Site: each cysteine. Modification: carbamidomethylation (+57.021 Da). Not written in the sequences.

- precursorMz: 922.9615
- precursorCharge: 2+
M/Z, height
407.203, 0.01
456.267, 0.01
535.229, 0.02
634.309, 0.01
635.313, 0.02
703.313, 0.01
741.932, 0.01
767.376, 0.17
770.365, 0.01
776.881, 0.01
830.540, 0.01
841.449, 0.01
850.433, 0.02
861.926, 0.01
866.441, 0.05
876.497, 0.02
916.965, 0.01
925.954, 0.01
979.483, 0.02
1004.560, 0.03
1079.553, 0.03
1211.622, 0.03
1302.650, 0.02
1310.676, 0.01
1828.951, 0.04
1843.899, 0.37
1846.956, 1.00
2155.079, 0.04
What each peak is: 767.38 = y6; 866.44 = y7 +V; 1211.62 = y9 +MK[+86.0368]; 1310.68 = y10 +V; 535.23 = b4; 634.31 = b5 +V; 979.48 = b7 +MK[+86.0368]
Candidates, best first:
* YLEEVMK[+86.0368]VPVYCTK (0.40)
Measured neutral mass: 1843.908 Da

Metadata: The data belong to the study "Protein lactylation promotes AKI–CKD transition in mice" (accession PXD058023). The sample was taken from Mus musculus. Sample conditions: material: kidney. Proteolytic enzyme: trypsin. Source instrument: timsTOF Pro. The peak lists were processed by MaxQuant, which moves fragments of known charge to their 1+ m/z.